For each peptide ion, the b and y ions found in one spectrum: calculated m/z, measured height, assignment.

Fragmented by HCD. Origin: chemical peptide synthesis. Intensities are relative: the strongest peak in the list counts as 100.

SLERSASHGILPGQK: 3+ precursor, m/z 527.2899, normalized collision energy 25
147.113|34% "y1",
201.123|10% "b2",
275.171|3% "y2",
330.166|2% "b3",
332.193|4% "y3",
425.251|31% "y8++",
429.246|64% "y4",
434.717|69% "b8++",
463.228|89% "b9++",
468.767|6% "y9++",
504.285|1% "y10++",
519.770|100% "b10++",
542.330|41% "y5",
547.801|1% "y11++",
576.312|95% "b11++",
624.838|2% "b12++",
625.852|4% "y12++",
644.336|8% "b6",
653.349|24% "b13++",
655.414|19% "y6",
690.373|22% "y13++",
712.435|79% "y7",
717.378|36% "b14++",
731.368|40% "b7",
868.427|5% "b8",
925.449|3% "b9",
1038.533|4% "b10",
1151.617|14% "b11"

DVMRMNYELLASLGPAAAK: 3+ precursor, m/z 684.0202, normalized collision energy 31
147.113|7% "y1",
215.103|6% "b2",
218.150|10% "y2",
289.187|7% "y3",
314.195|2% "y7++",
360.224|2% "y4",
455.699|8% "b7++",
457.277|24% "y5",
502.244|4% "b4",
514.298|100% "y6",
520.220|20% "b8++",
576.762|26% "b9++",
627.382|26% "y7",
633.285|10% "b5",
668.823|2% "b11++",
714.414|63% "y8",
747.328|12% "b6",
785.452|69% "y9",
898.536|19% "y10",
910.391|15% "b7",
918.479|2% "y17++",
1011.620|5% "y11",
1039.434|71% "b8",
1152.518|73% "b9",
1265.602|9% "b10",
1336.639|3% "b11"

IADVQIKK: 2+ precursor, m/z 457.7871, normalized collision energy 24
147.113|11% "y1",
185.128|43% "b2",
275.208|7% "y2",
300.155|14% "b3",
308.213|2% "y5++",
365.727|11% "y6++",
388.292|5% "y3",
399.224|3% "b4",
401.245|32% "y7++",
516.350|11% "y4",
527.282|9% "b5",
615.419|17% "y5",
640.366|6% "b6",
730.446|100% "y6",
768.461|1% "b7",
801.483|84% "y7"

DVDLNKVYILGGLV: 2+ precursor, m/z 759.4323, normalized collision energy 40
118.086|18% "y1",
215.103|48% "b2",
231.170|48% "y2",
288.192|5% "y3",
330.130|100% "b3",
345.213|9% "y4",
443.214|22% "b4",
458.297|6% "y5",
557.257|24% "b5",
685.352|19% "b6",
784.420|62% "b7",
947.483|54% "b8",
1060.567|24% "b9",
1287.694|4% "b12"